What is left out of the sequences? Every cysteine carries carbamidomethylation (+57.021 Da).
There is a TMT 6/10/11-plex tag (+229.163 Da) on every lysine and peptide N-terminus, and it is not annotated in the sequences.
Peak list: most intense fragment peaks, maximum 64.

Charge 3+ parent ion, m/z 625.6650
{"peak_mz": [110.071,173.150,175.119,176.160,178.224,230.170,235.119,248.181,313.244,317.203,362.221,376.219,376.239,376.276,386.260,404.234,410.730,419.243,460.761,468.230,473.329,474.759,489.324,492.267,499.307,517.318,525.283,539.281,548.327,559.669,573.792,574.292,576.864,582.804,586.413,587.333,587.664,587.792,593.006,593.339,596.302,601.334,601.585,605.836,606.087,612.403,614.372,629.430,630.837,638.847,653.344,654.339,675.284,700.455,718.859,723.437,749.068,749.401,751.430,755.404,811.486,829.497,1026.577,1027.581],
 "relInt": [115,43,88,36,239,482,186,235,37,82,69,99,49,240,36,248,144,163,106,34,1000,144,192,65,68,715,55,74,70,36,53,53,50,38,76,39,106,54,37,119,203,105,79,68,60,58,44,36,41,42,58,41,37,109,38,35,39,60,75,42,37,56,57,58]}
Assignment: SSLPHS(ph)QENLPK
Confidence in the match: high, 99%
Modified residues: phosphorylation on S6; Elemental formula: C73[13C]8H134N19[15N]2O27P; Calculated monoisotopic mass: 1873.9705 Da; Bond coverage: 10 of 11; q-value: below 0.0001; Source protein: Interferon regulatory factor 3 (Irf3, P70671); Residues: 130-141; Species: Mus musculus
Peak labels:
m/z 110.07: imm H
m/z 230.17: whole tag
m/z 235.12: PH internal
m/z 317.20: b1
m/z 376.22: b5²⁺
m/z 376.24: a2
m/z 376.28: y1
m/z 404.23: b2
m/z 410.73: b6-H3PO4²⁺
m/z 473.33: y2
m/z 474.76: b7-H3PO4²⁺
m/z 489.32: a3
m/z 499.31: b3-H2O
m/z 517.32: b3
m/z 539.28: b8-H3PO4²⁺
m/z 586.41: y3
m/z 593.01: precursor-H3PO4³⁺
m/z 596.30: b9-H3PO4²⁺
m/z 614.37: b4
m/z 700.46: y4
m/z 723.44: a5
m/z 751.43: b5
m/z 811.49: y5-H2O
m/z 829.50: y5
m/z 1026.58: y7-H3PO4
m/z 1027.58: y7-H3PO4 13C

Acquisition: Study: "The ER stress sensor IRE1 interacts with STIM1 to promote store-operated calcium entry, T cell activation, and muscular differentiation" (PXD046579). The sample was taken from Mus musculus. Sample conditions: strain: mouse embryonic fibroblasts; material: cells; medium: 25 mM glucose medium; extract: Fe-NTA phosphopeptide enrichment; mixed genotypes: IRE1 knockout and IRE1 knockout with IRE1-HA re-expression. The peptides result from digestion with trypsin. Instrument = Orbitrap Fusion Lumos; fragmentation = HCD.